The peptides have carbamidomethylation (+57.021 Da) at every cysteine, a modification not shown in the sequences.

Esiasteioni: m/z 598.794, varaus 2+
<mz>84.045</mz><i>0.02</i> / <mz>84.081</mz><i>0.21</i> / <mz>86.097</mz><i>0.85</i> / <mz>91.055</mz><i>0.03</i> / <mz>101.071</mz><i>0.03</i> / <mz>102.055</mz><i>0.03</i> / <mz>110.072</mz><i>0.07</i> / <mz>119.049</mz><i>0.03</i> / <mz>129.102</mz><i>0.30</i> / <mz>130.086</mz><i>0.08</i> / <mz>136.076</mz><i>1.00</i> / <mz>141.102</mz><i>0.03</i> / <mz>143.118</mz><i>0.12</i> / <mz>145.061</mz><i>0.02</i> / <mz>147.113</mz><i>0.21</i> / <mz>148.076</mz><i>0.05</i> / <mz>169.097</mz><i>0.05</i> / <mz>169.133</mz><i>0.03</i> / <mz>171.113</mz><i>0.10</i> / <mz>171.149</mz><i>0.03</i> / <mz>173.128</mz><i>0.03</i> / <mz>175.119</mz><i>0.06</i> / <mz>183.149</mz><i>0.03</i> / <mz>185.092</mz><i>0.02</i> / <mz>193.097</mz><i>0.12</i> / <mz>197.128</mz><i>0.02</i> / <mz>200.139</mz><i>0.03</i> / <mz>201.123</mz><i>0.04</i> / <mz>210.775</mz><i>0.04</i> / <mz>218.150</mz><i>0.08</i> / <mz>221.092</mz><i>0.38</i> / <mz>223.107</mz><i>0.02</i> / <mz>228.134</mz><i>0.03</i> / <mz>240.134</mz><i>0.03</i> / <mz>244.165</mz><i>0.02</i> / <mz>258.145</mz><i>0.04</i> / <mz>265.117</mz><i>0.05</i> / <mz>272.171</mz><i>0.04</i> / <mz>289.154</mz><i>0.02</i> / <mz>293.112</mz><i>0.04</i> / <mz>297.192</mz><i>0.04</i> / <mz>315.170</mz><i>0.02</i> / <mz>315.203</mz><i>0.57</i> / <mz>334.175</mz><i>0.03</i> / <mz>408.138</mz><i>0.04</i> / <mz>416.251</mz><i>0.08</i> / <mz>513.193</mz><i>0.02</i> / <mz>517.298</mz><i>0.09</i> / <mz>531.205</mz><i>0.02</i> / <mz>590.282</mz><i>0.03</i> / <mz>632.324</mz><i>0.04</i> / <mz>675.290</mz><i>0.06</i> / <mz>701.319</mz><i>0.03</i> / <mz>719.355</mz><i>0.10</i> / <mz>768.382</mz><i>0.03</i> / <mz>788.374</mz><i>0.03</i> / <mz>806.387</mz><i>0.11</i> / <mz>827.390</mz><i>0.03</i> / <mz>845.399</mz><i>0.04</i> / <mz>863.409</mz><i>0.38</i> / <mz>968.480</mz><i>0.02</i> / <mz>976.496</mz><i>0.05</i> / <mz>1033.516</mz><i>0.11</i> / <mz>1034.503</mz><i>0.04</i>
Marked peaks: 147.113 y1 +K, 218.150 y2 +A, 315.203 y3 +P, 416.251 y4 +T, 517.298 y5 +T, 632.324 y6 +D, 719.355 y7 +S, 806.387 y8 +S, 863.409 y9 +G, 976.496 y10 +L, 1033.516 y11 +G, 221.092 b2 +YG, 334.175 b3 +L, 129.102 y1-H2O, 130.086 y1-NH3, 200.139 y2-H2O, 201.123 y2-NH3, 297.192 y3-H2O, 788.374 y8-H2O, 845.399 y9-H2O, 193.097 a2, 590.282 parent-NH3++, 141.102 internal PA-CO, 143.118 internal GL-CO, 145.061 internal GS, 169.097 internal PA, 171.113 internal GL, 228.134 internal GLG, 240.134 internal LGS-H2O, 258.145 internal LGS, 84.081 immonium K-NH3, 86.097 immonium L/I, 136.076 immonium Y
Peptide: YGLGSSDTTPAK
P(correct): 0.99
Modifications: none; Theoretical neutral mass: 1195.5721 Da; Matched intensity: 84%; Cleavages seen: 11 of 11; Neutral mass: 1195.573 Da; Order taken from the database: none

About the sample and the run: Digestion of the proteins employed trypsin. Acquisition was done on Q Exactive HF.